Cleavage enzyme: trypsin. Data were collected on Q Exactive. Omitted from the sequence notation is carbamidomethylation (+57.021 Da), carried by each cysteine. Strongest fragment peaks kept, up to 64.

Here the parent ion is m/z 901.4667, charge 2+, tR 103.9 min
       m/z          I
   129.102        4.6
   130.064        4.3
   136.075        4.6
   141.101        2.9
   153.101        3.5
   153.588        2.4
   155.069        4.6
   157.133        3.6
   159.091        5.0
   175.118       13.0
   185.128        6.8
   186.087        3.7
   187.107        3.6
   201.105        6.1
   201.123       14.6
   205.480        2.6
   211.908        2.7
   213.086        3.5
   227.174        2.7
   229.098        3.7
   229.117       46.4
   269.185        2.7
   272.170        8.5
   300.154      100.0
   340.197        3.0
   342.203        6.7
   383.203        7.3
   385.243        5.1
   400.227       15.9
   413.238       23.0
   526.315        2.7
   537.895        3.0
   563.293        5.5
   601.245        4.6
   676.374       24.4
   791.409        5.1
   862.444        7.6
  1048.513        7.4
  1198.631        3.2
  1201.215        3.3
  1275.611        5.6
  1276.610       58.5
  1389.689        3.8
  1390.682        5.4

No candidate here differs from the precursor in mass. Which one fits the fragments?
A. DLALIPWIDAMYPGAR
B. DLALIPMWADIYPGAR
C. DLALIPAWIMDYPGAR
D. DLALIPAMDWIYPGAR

B fits best.

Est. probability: 99%
Assigned peaks: y1 175.12, y4 400.23, y5 563.29, y6 676.37, y7 791.41, y8 862.44, y9 1048.51, y11 1276.61, y12 1389.69, b2 229.12, b3 300.15, b4 413.24, b5 526.32, y4-NH3 383.20, a2 201.12, a4 385.24, int LA-CO 157.13, int LA 185.13, int PM-CO 201.11, int LI 227.17, int PM 229.10, int PMWAD 601.25, Imm-Y 136.08, Imm-W 159.09, y12 iso1 1390.68